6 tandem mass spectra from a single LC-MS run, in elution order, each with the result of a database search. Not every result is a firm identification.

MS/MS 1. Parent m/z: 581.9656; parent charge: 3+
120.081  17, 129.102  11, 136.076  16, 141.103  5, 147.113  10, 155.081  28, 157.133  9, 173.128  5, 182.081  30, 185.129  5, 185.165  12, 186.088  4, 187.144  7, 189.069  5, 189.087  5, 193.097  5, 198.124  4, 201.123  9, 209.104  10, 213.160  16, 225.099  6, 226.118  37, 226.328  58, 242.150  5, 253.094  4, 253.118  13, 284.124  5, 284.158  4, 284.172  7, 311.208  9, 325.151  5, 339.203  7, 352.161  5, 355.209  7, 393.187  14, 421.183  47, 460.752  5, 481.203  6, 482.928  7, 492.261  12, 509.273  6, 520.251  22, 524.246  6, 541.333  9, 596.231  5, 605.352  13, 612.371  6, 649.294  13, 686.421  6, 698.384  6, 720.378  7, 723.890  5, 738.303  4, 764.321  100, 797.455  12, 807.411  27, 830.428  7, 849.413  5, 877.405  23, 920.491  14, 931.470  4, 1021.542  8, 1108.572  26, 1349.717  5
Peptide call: MGPDTVVITSSDLPSPK (high)
Calculated monoisotopic mass: 1742.8761 Da
Cleavages seen: 5 of 16
Observed mass: 1742.875 Da
Annotation:
120.081  17 [?], 129.102  11 [y1-H2O], 136.076  16 [?], 141.103  5 [?], 147.113  10 [y1], 155.081  28 [?], 157.133  9 [?], 173.128  5 [?], 182.081  30 [?], 185.129  5 [?], 185.165  12 [?], 186.088  4 [?], 187.144  7 [?], 189.069  5 [b2], 189.087  5 [?], 193.097  5 [?], 198.124  4 [?], 201.123  9 [?], 209.104  10 [?], 213.160  16 [?], 225.099  6 [?], 226.118  37 [?], 226.328  58 [?], 242.150  5 [?], 253.094  4 [?], 253.118  13 [?], 284.124  5 [?], 284.158  4 [?], 284.172  7 [?], 311.208  9 [?], 325.151  5 [?], 339.203  7 [?], 352.161  5 [?], 355.209  7 [?], 393.187  14 [?], 421.183  47 [?], 460.752  5 [?], 481.203  6 [?], 482.928  7 [?], 492.261  12 [?], 509.273  6 [?], 520.251  22 [?], 524.246  6 [?], 541.333  9 [y5], 596.231  5 [?], 605.352  13 [?], 612.371  6 [?], 649.294  13 [?], 686.421  6 [?], 698.384  6 [?], 720.378  7 [?], 723.890  5 [?], 738.303  4 [?], 764.321  100 [?], 797.455  12 [?], 807.411  27 [?], 830.428  7 [y8], 849.413  5 [?], 877.405  23 [?], 920.491  14 [?], 931.470  4 [y9], 1021.542  8 [?], 1108.572  26 [?], 1349.717  5 [?]

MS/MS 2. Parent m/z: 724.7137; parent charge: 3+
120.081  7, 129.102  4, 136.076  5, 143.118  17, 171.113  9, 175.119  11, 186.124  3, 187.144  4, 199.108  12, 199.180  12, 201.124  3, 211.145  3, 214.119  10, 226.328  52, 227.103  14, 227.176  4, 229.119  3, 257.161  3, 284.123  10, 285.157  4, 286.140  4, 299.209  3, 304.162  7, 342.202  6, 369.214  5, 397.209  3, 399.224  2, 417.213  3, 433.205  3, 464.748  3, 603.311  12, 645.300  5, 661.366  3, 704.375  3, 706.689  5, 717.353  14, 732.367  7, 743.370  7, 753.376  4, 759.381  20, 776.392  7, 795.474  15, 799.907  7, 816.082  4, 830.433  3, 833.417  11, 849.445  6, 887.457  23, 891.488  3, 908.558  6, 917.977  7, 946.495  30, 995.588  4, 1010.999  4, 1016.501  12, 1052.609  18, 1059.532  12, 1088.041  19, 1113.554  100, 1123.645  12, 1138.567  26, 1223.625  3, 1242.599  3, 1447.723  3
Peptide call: AVGKDNFTLIPEGINGIEER (very high)
Calculated monoisotopic mass: 2171.1222 Da
Cleavages seen: 13 of 19
Observed mass: 2171.119 Da
Annotation:
120.081  7 [immonium F], 129.102  4 [?], 136.076  5 [?], 143.118  17 [a2], 171.113  9 [b2], 175.119  11 [y1], 186.124  3 [int. GK], 187.144  4 [?], 199.108  12 [int. PE-CO], 199.180  12 [int. LI-CO], 201.124  3 [?], 211.145  3 [int. IP], 214.119  10 [?], 226.328  52 [?], 227.103  14 [int. PE], 227.176  4 [int. LI], 229.119  3 [?], 257.161  3 [?], 284.123  10 [int. PEG], 285.157  4 [int. GIN], 286.140  4 [?], 299.209  3 [?], 304.162  7 [y2], 342.202  6 [?], 369.214  5 [?], 397.209  3 [int. IPEG], 399.224  2 [?], 417.213  3 [b8 2+], 433.205  3 [y3], 464.748  3 [b9-H2O 2+], 603.311  12 [y5], 645.300  5 [?], 661.366  3 [y12-H2O 2+], 704.375  3 [a7], 706.689  5 [?], 717.353  14 [y6], 732.367  7 [b7], 743.370  7 [?], 753.376  4 [?], 759.381  20 [?], 776.392  7 [?], 795.474  15 [?], 799.907  7 [?], 816.082  4 [?], 830.433  3 [y7], 833.417  11 [b8], 849.445  6 [?], 887.457  23 [y8], 891.488  3 [?], 908.558  6 [?], 917.977  7 [?], 946.495  30 [b9], 995.588  4 [?], 1010.999  4 [?], 1016.501  12 [y9], 1052.609  18 [?], 1059.532  12 [?], 1088.041  19 [?], 1113.554  100 [y10], 1123.645  12 [?], 1138.567  26 [?], 1223.625  3 [?], 1242.599  3 [?], 1447.723  3 [?]

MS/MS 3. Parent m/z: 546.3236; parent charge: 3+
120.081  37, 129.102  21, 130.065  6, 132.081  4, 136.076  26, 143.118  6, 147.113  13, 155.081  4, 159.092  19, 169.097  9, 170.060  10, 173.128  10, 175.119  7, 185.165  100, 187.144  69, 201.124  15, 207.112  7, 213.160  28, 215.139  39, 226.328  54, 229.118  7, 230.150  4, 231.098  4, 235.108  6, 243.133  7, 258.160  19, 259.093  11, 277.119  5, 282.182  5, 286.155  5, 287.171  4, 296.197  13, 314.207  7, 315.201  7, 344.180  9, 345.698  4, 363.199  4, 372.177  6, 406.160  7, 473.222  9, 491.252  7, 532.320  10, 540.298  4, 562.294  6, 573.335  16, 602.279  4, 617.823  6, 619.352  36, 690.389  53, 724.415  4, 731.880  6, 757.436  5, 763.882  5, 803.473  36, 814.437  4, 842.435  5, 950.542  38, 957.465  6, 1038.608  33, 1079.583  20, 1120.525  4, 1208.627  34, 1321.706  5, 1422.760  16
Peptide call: WVITVPAIWKQPAK (moderate); or WVLTVPAIWKQPAK (very low)
The sequence fits with Ile and with Leu.
Observed mass: 1635.949 Da
Annotation (top candidate):
120.081  37 [?], 129.102  21 [y1-H2O], 130.065  6 [?], 132.081  4 [?], 136.076  26 [?], 143.118  6 [?], 147.113  13 [y1], 155.081  4 [?], 159.092  19 [immonium W], 169.097  9 [?], 170.060  10 [?], 173.128  10 [?], 175.119  7 [?], 185.165  100 [?], 187.144  69 [?], 201.124  15 [y2-NH3], 207.112  7 [?], 213.160  28 [?], 215.139  39 [?], 226.328  54 [?], 229.118  7 [?], 230.150  4 [?], 231.098  4 [?], 235.108  6 [?], 243.133  7 [?], 258.160  19 [a2], 259.093  11 [?], 277.119  5 [?], 282.182  5 [?], 286.155  5 [b2], 287.171  4 [?], 296.197  13 [?], 314.207  7 [?], 315.201  7 [y3], 344.180  9 [?], 345.698  4 [?], 363.199  4 [?], 372.177  6 [?], 406.160  7 [?], 473.222  9 [?], 491.252  7 [?], 532.320  10 [?], 540.298  4 [?], 562.294  6 [?], 573.335  16 [?], 602.279  4 [?], 617.823  6 [?], 619.352  36 [?], 690.389  53 [?], 724.415  4 [?], 731.880  6 [?], 757.436  5 [y6], 763.882  5 [?], 803.473  36 [?], 814.437  4 [?], 842.435  5 [?], 950.542  38 [?], 957.465  6 [?], 1038.608  33 [y9], 1079.583  20 [?], 1120.525  4 [?], 1208.627  34 [?], 1321.706  5 [?], 1422.760  16 [?]
Likely interfering peptide: LVTLEEFLASTQRK (3+), giving b2 (213.16), b3 (314.21), y4 (532.32), y5 (619.35), y6 (690.39), y7 (803.47), y8 (950.54), y9 (1079.58), y10 (1208.63), y11 (1321.71), y12 (1422.76)

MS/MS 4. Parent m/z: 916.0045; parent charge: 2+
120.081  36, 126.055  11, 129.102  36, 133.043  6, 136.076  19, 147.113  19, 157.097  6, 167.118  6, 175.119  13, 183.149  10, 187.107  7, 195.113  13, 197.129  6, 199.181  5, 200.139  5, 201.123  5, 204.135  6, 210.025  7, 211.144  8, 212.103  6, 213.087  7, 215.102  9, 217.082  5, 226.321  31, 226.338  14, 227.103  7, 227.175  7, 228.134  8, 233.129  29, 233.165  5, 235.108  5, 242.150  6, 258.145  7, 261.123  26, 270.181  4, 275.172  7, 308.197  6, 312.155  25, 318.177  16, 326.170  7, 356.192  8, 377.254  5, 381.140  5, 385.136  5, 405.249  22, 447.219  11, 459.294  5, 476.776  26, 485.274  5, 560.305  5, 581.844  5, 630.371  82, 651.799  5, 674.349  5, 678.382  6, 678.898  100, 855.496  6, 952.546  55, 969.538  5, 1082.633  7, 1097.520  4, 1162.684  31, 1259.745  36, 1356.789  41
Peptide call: DVPYPPPLPPAVEAIQK (very high)
Calculated monoisotopic mass: 1829.9927 Da
Cleavages seen: 10 of 16
Observed mass: 1829.994 Da
Annotation:
120.081  36 [?], 126.055  11 [?], 129.102  36 [y1-H2O], 133.043  6 [?], 136.076  19 [immonium Y], 147.113  19 [y1], 157.097  6 [?], 167.118  6 [int. PP-CO], 175.119  13 [?], 183.149  10 [int. PL-CO], 187.107  7 [a2], 195.113  13 [int. PP], 197.129  6 [int. VP], 199.181  5 [?], 200.139  5 [?], 201.123  5 [?], 204.135  6 [?], 210.025  7 [?], 211.144  8 [int. PL], 212.103  6 [?], 213.087  7 [?], 215.102  9 [b2], 217.082  5 [?], 226.321  31 [?], 226.338  14 [?], 227.103  7 [?], 227.175  7 [?], 228.134  8 [?], 233.129  29 [int. PY-CO], 233.165  5 [?], 235.108  5 [?], 242.150  6 [int. IQ], 258.145  7 [y2-NH3], 261.123  26 [int. PY], 270.181  4 [?], 275.172  7 [y2], 308.197  6 [int. PPL], 312.155  25 [b3], 318.177  16 [?], 326.170  7 [?], 356.192  8 [?], 377.254  5 [?], 381.140  5 [?], 385.136  5 [?], 405.249  22 [int. PPPL], 447.219  11 [?], 459.294  5 [y4], 476.776  26 [y9 2+], 485.274  5 [?], 560.305  5 [?], 581.844  5 [y11 2+], 630.371  82 [y12 2+], 651.799  5 [?], 674.349  5 [?], 678.382  6 [?], 678.898  100 [y13 2+], 855.496  6 [y8], 952.546  55 [y9], 969.538  5 [?], 1082.633  7 [?], 1097.520  4 [?], 1162.684  31 [y11], 1259.745  36 [y12], 1356.789  41 [y13]

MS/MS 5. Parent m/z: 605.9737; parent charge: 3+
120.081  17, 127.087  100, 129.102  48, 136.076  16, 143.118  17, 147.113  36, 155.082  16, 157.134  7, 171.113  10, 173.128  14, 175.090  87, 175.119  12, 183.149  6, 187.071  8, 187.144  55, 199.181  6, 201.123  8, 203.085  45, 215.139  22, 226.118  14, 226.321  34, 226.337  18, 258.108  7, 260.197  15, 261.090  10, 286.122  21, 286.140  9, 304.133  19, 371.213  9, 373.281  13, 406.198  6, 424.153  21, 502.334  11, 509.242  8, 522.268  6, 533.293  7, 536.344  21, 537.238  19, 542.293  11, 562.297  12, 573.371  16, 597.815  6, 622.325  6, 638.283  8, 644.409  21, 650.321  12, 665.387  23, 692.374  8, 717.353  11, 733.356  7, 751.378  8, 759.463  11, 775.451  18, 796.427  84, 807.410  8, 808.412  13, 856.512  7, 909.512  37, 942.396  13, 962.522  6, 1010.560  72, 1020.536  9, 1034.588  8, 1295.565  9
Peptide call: LDSHSC[Carbamidomethyl]LEVMAATLLR (high)
Calculated monoisotopic mass: 1814.9019 Da
Cleavages seen: 6 of 15
Observed mass: 1814.899 Da
Annotation:
120.081  17 [?], 127.087  100 [?], 129.102  48 [?], 136.076  16 [?], 143.118  17 [?], 147.113  36 [?], 155.082  16 [?], 157.134  7 [?], 171.113  10 [?], 173.128  14 [?], 175.090  87 [?], 175.119  12 [y1], 183.149  6 [?], 187.071  8 [?], 187.144  55 [?], 199.181  6 [?], 201.123  8 [a2], 203.085  45 [?], 215.139  22 [?], 226.118  14 [?], 226.321  34 [?], 226.337  18 [?], 258.108  7 [?], 260.197  15 [?], 261.090  10 [?], 286.122  21 [?], 286.140  9 [?], 304.133  19 [?], 371.213  9 [?], 373.281  13 [?], 406.198  6 [?], 424.153  21 [?], 502.334  11 [y4], 509.242  8 [?], 522.268  6 [?], 533.293  7 [?], 536.344  21 [?], 537.238  19 [?], 542.293  11 [?], 562.297  12 [?], 573.371  16 [y5], 597.815  6 [?], 622.325  6 [?], 638.283  8 [?], 644.409  21 [y6], 650.321  12 [?], 665.387  23 [?], 692.374  8 [?], 717.353  11 [?], 733.356  7 [?], 751.378  8 [?], 759.463  11 [?], 775.451  18 [y7], 796.427  84 [?], 807.410  8 [?], 808.412  13 [?], 856.512  7 [y8-H2O], 909.512  37 [?], 942.396  13 [b8], 962.522  6 [?], 1010.560  72 [?], 1020.536  9 [?], 1034.588  8 [?], 1295.565  9 [?]
Likely interfering peptide: AMTLMEYLIK (2+), giving y1 (147.11), b2 (203.09), y2 (260.20), b3 (304.13), y3 (373.28), y4 (536.34), y5 (665.39), y6 (796.43), y7 (909.51), y8 (1010.56)

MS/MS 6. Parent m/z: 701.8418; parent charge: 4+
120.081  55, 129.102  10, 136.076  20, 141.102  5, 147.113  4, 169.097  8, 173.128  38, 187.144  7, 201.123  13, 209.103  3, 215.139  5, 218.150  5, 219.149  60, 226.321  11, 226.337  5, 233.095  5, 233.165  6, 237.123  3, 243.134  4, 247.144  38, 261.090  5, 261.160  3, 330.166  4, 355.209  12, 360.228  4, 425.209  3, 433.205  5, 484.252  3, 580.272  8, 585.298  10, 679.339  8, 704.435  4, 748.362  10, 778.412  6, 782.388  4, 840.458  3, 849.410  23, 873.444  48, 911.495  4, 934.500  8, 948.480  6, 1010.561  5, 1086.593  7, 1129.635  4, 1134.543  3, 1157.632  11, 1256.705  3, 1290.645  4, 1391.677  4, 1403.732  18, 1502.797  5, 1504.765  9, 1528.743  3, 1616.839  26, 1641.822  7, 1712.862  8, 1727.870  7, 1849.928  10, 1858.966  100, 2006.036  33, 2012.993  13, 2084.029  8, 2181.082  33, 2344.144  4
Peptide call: TVEMYPAYTEEELKRFEEELAAR (high)
Calculated monoisotopic mass: 2803.3375 Da
Cleavages seen: 7 of 22
Observed mass: 2803.338 Da
Annotation:
120.081  55 [immonium F], 129.102  10 [?], 136.076  20 [immonium Y], 141.102  5 [?], 147.113  4 [?], 169.097  8 [?], 173.128  38 [a2], 187.144  7 [?], 201.123  13 [b2], 209.103  3 [?], 215.139  5 [?], 218.150  5 [?], 219.149  60 [?], 226.321  11 [?], 226.337  5 [?], 233.095  5 [?], 233.165  6 [?], 237.123  3 [?], 243.134  4 [?], 247.144  38 [?], 261.090  5 [?], 261.160  3 [?], 330.166  4 [b3], 355.209  12 [?], 360.228  4 [?], 425.209  3 [?], 433.205  5 [int. PAYT], 484.252  3 [?], 580.272  8 [?], 585.298  10 [?], 679.339  8 [?], 704.435  4 [?], 748.362  10 [?], 778.412  6 [?], 782.388  4 [?], 840.458  3 [?], 849.410  23 [?], 873.444  48 [?], 911.495  4 [?], 934.500  8 [?], 948.480  6 [?], 1010.561  5 [?], 1086.593  7 [?], 1129.635  4 [?], 1134.543  3 [?], 1157.632  11 [?], 1256.705  3 [?], 1290.645  4 [?], 1391.677  4 [?], 1403.732  18 [?], 1502.797  5 [?], 1504.765  9 [?], 1528.743  3 [?], 1616.839  26 [?], 1641.822  7 [?], 1712.862  8 [?], 1727.870  7 [?], 1849.928  10 [y15], 1858.966  100 [?], 2006.036  33 [?], 2012.993  13 [y16], 2084.029  8 [y17], 2181.082  33 [y18], 2344.144  4 [y19]
Likely interfering peptide: VFLENVIRDAVTYTEHAK (3+), giving y1 (147.11), y2 (218.15), b2 (247.14), y3 (355.21), b3 (360.23), y4 (484.25), y5 (585.30), y6 (748.36), y7 (849.41), y8 (948.48), b9 (1086.59), y10 (1134.54), b10 (1157.63), b11 (1256.71), y11 (1290.65), y12 (1403.73), y13 (1502.80), y14 (1616.84), y16 (1858.97), y17 (2006.04)

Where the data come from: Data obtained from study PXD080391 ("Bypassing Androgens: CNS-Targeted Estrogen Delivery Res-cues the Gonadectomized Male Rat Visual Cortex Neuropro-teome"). The sample originates from Rattus norvegicus. Digestion: trypsin. Acquisition was done on Orbitrap Exploris 480.